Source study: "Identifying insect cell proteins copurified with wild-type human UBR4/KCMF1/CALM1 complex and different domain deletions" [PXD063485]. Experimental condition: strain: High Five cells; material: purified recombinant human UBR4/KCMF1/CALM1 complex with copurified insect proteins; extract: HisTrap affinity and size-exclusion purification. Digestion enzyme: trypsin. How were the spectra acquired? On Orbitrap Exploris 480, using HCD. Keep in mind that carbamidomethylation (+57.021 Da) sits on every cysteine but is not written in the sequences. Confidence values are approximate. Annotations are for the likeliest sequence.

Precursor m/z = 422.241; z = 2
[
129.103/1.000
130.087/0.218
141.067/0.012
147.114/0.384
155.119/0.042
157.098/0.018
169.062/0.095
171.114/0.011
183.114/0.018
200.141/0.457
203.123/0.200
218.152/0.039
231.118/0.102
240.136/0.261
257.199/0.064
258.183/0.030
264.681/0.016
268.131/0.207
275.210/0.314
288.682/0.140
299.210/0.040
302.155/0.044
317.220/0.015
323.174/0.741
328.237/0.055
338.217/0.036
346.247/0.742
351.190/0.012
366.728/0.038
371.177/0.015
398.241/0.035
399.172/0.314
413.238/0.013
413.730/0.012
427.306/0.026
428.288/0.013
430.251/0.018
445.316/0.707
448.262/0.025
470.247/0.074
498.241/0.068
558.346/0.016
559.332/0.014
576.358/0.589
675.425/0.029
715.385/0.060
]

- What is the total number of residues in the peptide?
  Length: 8 residues.

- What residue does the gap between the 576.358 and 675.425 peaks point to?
  They sit 99.067 apart, and that matches valine (V) (residue mass 99.068).

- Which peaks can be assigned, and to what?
  - y1, 147.114
- y2, 275.210
- y3, 346.247
- y4, 445.316
- y5, 576.358
- y5++, 288.682
- y6, 675.425
- y6++, 338.217
- y7++, 366.728
- b2, 169.062
- b3, 268.131
- b4, 399.172
- b5, 498.241
- y1-H2O, 129.103
- y1-NH3, 130.087
- y2-H2O, 257.199
- y2-NH3, 258.183
- y3-H2O, 328.237
- y4-H2O, 427.306
- y4-NH3, 428.288
- y5-NH3, 559.332
- a2, 141.067
- a3, 240.136
- a4, 371.177
- a5, 470.247
- precursor-H2O++, 413.238
- precursor-NH3++, 413.730
- int(GV), 157.098
- int(VA), 171.114
- int(AK), 200.141
- int(VM-CO), 203.123
- int(VM), 231.118
- int(VAK), 299.210
- int(MVA), 302.155
- int(MVAK), 430.251

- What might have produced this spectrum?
  * (-18.01)-EGVMVAKK: fairly confident, 90%

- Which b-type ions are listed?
  b2, b3, b4 and b5.